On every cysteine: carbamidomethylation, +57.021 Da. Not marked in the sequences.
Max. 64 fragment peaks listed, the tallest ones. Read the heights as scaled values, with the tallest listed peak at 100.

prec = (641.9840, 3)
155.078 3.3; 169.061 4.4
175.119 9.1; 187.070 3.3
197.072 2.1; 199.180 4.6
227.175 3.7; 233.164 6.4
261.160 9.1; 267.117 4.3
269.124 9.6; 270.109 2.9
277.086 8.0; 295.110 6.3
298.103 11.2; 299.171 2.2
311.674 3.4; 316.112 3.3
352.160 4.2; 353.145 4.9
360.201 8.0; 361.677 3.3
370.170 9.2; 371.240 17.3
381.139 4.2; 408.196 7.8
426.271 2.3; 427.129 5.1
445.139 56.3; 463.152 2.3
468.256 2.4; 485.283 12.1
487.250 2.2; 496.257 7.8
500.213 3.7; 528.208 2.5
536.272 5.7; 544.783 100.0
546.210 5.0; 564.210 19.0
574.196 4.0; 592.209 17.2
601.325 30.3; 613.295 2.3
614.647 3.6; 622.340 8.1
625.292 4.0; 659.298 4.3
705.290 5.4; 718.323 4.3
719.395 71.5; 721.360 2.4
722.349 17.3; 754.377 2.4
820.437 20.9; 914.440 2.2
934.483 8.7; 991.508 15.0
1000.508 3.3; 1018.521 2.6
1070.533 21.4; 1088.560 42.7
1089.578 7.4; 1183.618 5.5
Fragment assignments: 175.12 is y1+; 371.24 is y3+; 485.28 is y4+; 622.34 is y5+; 311.67 is y5++; 719.40 is y6+; 360.20 is y6++; 820.44 is y7+; 934.48 is y8+; 991.51 is y9+; 496.26 is y9++; 1088.56 is y10+; 544.78 is y10++; 601.33 is y11++; 187.07 is b2+; 316.11 is b3+; 463.15 is b4+; 468.26 is y4-NH3+; 487.25 is y9-H2O++; 536.27 is y10-NH3++; 169.06 is b2-H2O+; 298.10 is b3-H2O+; 445.14 is b4-H2O+; 592.21 is b5-H2O+; 705.29 is b6-H2O+; 199.18 is LL-CO internal; 227.18 is LL internal; 233.16 is FL-CO internal; 261.16 is FL internal; 267.12 is M(+15.99)F-CO internal; 269.12 is PGN internal; 277.09 is EM(+15.99) internal; 295.11 is M(+15.99)F internal; 370.17 is PGNT internal; 408.20 is M(+15.99)FL internal
Interpretation: EGEM(+15.99)FLLPGNTPHNPVR
Probability: 0.99
Modifications: oxidation on M4; Formula: C84H130N24O26S; Theoretical neutral mass: 1922.9309 Da; Error: -0.4 ppm; Intensity explained: 78%; Backbone bonds with an ion: 13 of 16; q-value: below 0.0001; Protein: 3-hydroxyanthranilate 3,4-dioxygenase (BNA1, A0A8S8ZUR1); Location: 80-96; Neutral mass: 1922.930 Da

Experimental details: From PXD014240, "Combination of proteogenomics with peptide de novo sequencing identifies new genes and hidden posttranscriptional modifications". This sample is of Sordaria macrospora origin. Conditions of this sample: strain: R19027 (wild type); genotype: wild type; genome: PRJNA391581; material: mycelium; time: 7 days; medium: BMM liquid medium; method: trypsin digestion, pH 8. Enzyme: trypsin.